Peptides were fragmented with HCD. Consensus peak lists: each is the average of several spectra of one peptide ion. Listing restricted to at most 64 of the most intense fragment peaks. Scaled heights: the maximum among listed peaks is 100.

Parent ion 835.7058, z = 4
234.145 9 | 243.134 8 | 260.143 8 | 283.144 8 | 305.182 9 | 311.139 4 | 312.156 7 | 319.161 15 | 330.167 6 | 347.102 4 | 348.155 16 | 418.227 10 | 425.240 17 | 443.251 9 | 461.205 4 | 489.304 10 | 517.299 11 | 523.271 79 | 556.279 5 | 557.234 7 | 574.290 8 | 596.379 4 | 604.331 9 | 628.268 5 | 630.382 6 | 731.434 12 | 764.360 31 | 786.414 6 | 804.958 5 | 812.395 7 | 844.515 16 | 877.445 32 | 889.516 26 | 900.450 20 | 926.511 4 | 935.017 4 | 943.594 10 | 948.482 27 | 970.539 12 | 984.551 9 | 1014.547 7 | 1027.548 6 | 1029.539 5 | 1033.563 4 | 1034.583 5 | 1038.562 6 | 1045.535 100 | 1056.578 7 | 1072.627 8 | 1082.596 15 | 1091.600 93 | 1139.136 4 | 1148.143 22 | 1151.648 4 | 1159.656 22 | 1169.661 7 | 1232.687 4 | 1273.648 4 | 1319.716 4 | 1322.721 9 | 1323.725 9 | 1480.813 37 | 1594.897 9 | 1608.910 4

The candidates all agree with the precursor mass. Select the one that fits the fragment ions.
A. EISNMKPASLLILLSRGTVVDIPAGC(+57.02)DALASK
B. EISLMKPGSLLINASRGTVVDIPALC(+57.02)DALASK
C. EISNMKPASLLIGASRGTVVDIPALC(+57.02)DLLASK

B, which is EISLMKPGSLLINASRGTVVDIPALC(+57.02)DALASK.

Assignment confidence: confident, 99%
Peak identities: 234.145 (y2); 305.182 (y3); 489.304 (y5); 604.331 (y6); 764.360 (y7); 877.445 (y8); 948.482 (y9); 1045.535 (y10); 523.271 (y10++); 1273.648 (y12); 1029.539 (y20++); 1319.716 (y26++); 243.134 (b2); 330.167 (b3); 443.251 (b4); 574.290 (b5); 1056.578 (b10); 1169.661 (b11); 935.017 (b18++); 984.551 (b19++); 1091.600 (b21++); 1148.143 (b22++); 312.156 (b3-H2O); 425.240 (b4-H2O); 556.279 (b5-H2O); 1038.562 (b10-H2O); 1151.648 (b11-H2O); 926.511 (b18-NH3++); 1082.596 (b21-H2O++); 1139.136 (b22-H2O++); 260.143 (int MK); 347.102 (int C(+57.02)DA); 557.234 (int PALC(+57.02)D); 628.268 (int PALC(+57.02)DA)